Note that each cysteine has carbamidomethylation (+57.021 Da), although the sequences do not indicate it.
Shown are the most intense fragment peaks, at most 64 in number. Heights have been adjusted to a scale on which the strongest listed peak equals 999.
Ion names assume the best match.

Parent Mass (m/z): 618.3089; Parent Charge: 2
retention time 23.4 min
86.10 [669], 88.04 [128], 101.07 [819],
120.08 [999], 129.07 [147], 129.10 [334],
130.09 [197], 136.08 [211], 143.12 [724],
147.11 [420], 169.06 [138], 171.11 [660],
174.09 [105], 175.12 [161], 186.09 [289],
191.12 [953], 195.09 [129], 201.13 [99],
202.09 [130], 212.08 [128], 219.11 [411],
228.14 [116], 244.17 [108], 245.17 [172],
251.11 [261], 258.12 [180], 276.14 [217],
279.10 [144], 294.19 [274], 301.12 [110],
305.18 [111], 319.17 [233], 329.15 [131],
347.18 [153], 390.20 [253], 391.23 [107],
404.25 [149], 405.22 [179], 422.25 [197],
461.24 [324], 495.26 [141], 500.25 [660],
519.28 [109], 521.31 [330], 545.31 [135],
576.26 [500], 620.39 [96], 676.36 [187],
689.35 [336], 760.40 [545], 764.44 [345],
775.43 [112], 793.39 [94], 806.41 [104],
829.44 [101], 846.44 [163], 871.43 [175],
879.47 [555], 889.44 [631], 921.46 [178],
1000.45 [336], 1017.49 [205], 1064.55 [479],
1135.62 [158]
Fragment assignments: {"86.10": "L/I immonium", "88.04": "D immonium", "101.07": "Q immonium", "120.08": "F immonium", "129.07": "internal-AG", "129.10": "y1-H2O", "130.09": "y1-NH3", "147.11": "y1", "191.12": "a2", "219.11": "b2", "319.17": "y3", "329.15": "internal-QEA", "347.18": "b3", "390.20": "y4", "461.24": "y5", "500.25": "y10-H2O++", "576.26": "y6", "689.35": "y7", "760.40": "y8", "871.43": "y9-H2O", "889.44": "y9", "1000.45": "y10-NH3", "1017.49": "y10"}
Ranked matches: {"AFQEALDAAGDK": 0.99}
Modifications: none | Monoisotopic mass: 1234.5830 Da | Matched intensity: 53% | Protein match: Thioredoxin (TXN, P10599) | Protein's organism: Homo sapiens | Neutral mass: 1234.603 Da | Termini: one end was not made by the enzyme | Residues the ladder does not order: A1-F2, G10-D11

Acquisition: Sample origin: Homo sapiens. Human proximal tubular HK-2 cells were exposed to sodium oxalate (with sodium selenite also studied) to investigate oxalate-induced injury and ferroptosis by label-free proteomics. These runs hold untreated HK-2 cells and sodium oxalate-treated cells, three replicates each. The digest was prepared with trypsin. Fragmentation: HCD; instrument: Q Exactive.